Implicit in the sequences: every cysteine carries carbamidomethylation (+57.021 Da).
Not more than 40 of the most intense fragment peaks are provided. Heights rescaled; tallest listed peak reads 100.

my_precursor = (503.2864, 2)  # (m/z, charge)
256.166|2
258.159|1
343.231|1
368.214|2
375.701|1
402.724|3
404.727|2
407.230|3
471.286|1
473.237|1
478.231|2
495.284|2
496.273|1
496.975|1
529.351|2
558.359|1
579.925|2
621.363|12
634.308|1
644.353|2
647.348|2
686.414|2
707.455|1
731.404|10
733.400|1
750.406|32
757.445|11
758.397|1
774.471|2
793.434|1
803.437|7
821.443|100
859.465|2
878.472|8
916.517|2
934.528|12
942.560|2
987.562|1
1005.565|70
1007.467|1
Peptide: ALAEK[hydroxyisobutyryl]M[Oxidation]LK
Estimated confidence: 0.90
PTMs: hydroxyisobutyrylation on K5 and oxidation on M6
Backbone bonds with an ion: 6 of 7
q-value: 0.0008
Source protein: Plectin (Plec, Q9QXS1)
Species: Mus musculus
Neutral mass: 1004.558 Da
Residues the ladder does not order: M6-L7
Assigned peaks: 256.166 b3; 343.231 y3-CH4SO; 375.701 y5(2+); 407.230 y3; 471.286 p-CH4SO(2+); 621.363 y4; 750.406 y5; 757.445 y6-CH4SO; 803.437 y6-H2O; 821.443 y6; 859.465 b7; 916.517 y7-H2O; 934.528 y7; 1005.565 p

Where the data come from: Material from Mus musculus was analysed. Conditions of this sample: material: kidney. The proteins underwent trypsin digestion. Instrument for these spectra: timsTOF Pro. Charge deconvolution was applied to those fragments whose charge was readable.